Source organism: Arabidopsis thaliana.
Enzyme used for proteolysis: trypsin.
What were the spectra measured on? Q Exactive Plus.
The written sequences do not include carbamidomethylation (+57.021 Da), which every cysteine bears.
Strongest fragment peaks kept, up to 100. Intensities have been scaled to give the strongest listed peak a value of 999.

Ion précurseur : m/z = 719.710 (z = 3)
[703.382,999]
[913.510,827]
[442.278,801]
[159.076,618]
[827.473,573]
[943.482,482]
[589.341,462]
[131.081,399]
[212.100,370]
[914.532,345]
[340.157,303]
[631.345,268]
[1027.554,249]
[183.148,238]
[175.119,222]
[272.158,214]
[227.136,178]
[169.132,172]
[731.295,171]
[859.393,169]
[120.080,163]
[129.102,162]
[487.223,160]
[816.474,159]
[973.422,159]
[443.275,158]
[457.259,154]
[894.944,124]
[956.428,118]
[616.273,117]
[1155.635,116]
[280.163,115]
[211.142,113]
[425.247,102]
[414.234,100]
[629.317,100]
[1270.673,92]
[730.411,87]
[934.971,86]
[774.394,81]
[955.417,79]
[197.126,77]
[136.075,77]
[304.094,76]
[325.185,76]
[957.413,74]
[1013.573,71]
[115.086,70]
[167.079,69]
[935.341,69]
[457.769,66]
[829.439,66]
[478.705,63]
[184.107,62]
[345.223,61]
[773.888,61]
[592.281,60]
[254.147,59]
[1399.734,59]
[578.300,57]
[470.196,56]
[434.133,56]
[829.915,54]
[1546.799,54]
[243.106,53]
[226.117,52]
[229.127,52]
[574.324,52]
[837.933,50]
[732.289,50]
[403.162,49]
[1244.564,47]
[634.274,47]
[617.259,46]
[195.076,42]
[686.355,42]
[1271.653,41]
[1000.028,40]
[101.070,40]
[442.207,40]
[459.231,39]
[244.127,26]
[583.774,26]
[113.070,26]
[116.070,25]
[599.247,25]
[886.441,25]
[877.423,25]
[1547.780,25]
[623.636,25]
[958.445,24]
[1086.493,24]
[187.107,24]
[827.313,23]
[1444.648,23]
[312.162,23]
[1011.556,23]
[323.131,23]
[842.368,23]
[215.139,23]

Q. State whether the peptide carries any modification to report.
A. Modifications to report: none.

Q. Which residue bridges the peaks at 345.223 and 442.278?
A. The peaks are 97.055 apart, matching proline (P) with residue mass 97.053.

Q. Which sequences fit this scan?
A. SALPNQFEDKNPLNFPGLR [very high]

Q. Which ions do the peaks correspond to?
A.
175.119	y1
345.223	y3
442.278	y4
589.341	y5
703.382	y6
816.474	y7
913.510	y8
457.259	y8^2
1027.554	y9
1270.673	y11
1399.734	y12
1546.799	y13
837.933	y14^2
894.944	y15^2
943.482	y16^2
629.317	y16^3
1000.028	y17^2
159.076	b2
272.158	b3
425.247	y4-17
686.355	y6-17
886.441	y15-17^2
934.971	y16-17^2
254.147	b3-18
131.081	a2
183.148	int. LP-28
184.107	int. PN-28
211.142	int. LP
212.100	int. PN
243.106	int. NQ
244.127	int. DK
325.185	int. LPN
616.273	int. PNQFE
731.295	int. PNQFED
101.070	imm(Q)
120.080	imm(F)